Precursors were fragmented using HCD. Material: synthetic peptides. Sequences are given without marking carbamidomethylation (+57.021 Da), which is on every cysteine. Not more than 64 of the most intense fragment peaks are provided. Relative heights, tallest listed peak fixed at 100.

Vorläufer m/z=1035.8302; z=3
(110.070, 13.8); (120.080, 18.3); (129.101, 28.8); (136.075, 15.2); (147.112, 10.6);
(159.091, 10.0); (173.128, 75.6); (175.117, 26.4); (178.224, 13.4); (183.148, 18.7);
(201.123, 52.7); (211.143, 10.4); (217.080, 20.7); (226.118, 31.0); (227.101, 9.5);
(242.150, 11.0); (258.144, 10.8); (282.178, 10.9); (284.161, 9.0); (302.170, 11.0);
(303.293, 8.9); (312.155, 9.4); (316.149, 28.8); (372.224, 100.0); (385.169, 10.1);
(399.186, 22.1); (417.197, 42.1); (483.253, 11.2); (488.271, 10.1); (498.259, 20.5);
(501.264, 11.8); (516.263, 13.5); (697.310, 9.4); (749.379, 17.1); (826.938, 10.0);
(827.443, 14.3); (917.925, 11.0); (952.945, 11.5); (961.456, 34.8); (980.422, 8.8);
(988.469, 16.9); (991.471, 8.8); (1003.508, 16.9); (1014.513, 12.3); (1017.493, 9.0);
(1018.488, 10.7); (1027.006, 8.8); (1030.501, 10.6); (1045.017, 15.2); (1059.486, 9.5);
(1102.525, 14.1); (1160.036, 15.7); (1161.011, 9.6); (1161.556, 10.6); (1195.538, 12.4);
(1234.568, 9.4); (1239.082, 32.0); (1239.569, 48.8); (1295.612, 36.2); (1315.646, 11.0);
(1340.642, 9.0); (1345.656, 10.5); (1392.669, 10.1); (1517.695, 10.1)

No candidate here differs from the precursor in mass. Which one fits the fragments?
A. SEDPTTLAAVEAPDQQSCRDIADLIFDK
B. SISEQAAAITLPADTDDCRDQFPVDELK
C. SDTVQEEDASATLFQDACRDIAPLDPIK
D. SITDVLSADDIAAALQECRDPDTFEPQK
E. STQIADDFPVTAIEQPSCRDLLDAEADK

D, which is SITDVLSADDIAAALQECRDPDTFEPQK. b and y ions with a match: 2 for A, 4 for B, 1 for C, 18 for D and 3 for E.

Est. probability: 99%
Assignments: 372.224: y3, 173.128: a2, 201.123: b2, 417.197: b4, 1295.612: y23++, 961.456: y8, 1239.082: y22++, 226.118: int. PQ, 129.101: y1-H2O, 316.149: int. TDV, 399.186: b4-H2O, 217.080: int. TD, 498.259: b5-H2O, 120.080: Imm-F, 749.379: y6, 988.469: y17++, 1160.036: y20++, 1045.017: y18++, 1102.525: y19++, 516.263: b5, 1195.538: y21++, 501.264: y4, 952.945: y16++, 483.253: y4-H2O, 302.170: b3, 242.150: int. LQ, 258.144: y2-NH3, 1018.488: b10 13C, 147.112: y1, 488.271: a5, 227.101: int. EP, 284.161: b3-H2O, 1017.493: b10